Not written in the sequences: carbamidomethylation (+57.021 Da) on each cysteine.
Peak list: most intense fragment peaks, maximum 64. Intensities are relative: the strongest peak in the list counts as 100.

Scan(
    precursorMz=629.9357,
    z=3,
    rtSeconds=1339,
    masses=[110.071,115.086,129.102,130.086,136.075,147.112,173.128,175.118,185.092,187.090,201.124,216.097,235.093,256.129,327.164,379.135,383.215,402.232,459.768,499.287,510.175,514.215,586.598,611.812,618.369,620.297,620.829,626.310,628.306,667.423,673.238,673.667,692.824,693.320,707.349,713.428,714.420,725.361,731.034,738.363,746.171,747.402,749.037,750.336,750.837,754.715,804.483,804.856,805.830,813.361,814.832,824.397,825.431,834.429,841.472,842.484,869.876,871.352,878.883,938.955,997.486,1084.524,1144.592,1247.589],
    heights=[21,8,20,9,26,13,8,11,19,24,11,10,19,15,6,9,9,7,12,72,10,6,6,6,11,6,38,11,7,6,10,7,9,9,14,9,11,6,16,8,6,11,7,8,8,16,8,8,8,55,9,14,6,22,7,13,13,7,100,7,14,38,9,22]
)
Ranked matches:
1. MMN(-nh3)GSHYSYSESRVEK (confidence 70%)
Fragment assignments: 147.112 y_1, 747.402 y_6, 834.429 y_7, 997.486 y_8, 1084.524 y_9, 1247.589 y_10, 692.824 y_11^2+, 813.361 y_14^2+, 878.883 y_15^2+, 871.352 b_15^2+, 129.102 y_1-H2O, 130.086 y_1-NH3, 804.856 y_14-NH3^2+, 869.876 y_15-H2O^2+, 235.093 a_2, 379.135 int N(-nh3)GSH, 110.071 imm H, 136.075 imm Y, 693.320 y_11^2+ iso1

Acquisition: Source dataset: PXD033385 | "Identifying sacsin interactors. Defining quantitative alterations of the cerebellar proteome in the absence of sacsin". The study's record names Homo sapiens and Mus musculus. Experimental condition: strain: C57BL/6; material: cerebellum; genotype: wild type; extract: whole tissue lysate (8 M urea); method: Orbitrap Exploris 480. The peptides come from proteins digested with trypsin. Tandem mass spectra were obtained by HCD.